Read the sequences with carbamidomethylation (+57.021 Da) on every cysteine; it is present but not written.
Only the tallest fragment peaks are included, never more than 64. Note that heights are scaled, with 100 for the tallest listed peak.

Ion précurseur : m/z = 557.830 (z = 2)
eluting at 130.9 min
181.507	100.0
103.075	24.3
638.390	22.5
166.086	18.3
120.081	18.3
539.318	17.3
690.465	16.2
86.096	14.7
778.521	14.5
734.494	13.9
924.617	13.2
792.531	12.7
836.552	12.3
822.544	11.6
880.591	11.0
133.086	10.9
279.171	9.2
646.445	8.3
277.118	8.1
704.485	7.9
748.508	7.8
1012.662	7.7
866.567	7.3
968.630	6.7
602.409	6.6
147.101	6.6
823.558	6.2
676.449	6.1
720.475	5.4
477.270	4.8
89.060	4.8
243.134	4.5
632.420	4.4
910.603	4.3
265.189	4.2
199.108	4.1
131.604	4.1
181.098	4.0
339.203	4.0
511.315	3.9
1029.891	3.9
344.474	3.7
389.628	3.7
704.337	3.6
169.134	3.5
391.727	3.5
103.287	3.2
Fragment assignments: Imm-L/I 86.10 | Imm-F 120.08 | y1 166.09 | y2 279.17 | internal PQI 339.20 | y4 477.27 | b5 539.32 | b6 638.39
Ranking:
1) SPQILVPTLF | medium
Measured neutral mass: 1113.645 Da

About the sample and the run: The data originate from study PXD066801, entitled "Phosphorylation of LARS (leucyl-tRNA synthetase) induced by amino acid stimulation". The sample was taken from Homo sapiens. The study asks which post-translational modifications leucyl-tRNA synthetase (LARS) acquires when cells are stimulated with amino acids, linked to its lysosomal, mTORC1-activating role. FLAG-tagged LARS expressed in HEK293T cells was affinity-purified after 24 h amino acid starvation or after 1 h amino acid restimulation, and the LARS gel band was analysed for phosphorylation. Sample details: strain: HEK293T; material: cells; genotype: overexpression of FLAG-tagged LARS; extract: anti-FLAG affinity purification, in-gel digest of LARS band. The proteins underwent trypsin digestion. Acquired on Orbitrap Eclipse.